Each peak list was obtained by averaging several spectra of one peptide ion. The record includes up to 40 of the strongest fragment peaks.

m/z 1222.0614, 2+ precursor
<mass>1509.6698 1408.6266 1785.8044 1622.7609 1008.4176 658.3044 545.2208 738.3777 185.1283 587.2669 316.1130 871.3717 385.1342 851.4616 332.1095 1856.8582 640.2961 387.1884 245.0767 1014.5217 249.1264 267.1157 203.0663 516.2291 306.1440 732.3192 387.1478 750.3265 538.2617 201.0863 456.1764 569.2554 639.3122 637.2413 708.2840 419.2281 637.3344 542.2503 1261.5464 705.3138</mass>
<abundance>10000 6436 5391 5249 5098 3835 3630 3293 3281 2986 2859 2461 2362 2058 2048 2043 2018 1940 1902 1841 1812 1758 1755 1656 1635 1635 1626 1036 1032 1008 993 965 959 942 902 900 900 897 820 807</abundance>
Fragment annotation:
| m/z | ion |
|---|---|
| 249.1264 | y2 |
| 871.3717 | y8 |
| 1008.4176 | y9 |
| 1408.6266 | y13 |
| 1509.6698 | y14 |
| 1622.7609 | y15 |
| 1785.8044 | y16 |
| 1856.8582 | y17 |
| 185.1283 | b2 |
| 387.1884 | b4 |
| 516.2291 | b5 |
| 587.2669 | b6 |
| 658.3044 | b7 |
| 569.2554 | b6-H2O |
| 640.2961 | b7-H2O |
| 201.0863 | int EA |
| 203.0663 | int SD |
| 245.0767 | int DE |
| 306.1440 | int AAY |
| 316.1130 | int DEA |
| 332.1095 | int SDE |
| 387.1478 | int DEAA |
| 419.2281 | int AAYI |
Call: LASDEAAYITGETLHVN[Deamidated]GGMYMV (confident)
PTMs: deamidation on N17; Calculated mass: 2442.1083 Da; Cleavages seen: 11 of 22; Residues whose order the peaks leave open: L1-A2, S3-D4, G11-L14, V16-Y21, M22-V23

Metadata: Sample origin: Escherichia coli. Spectra were acquired by HCD fragmentation.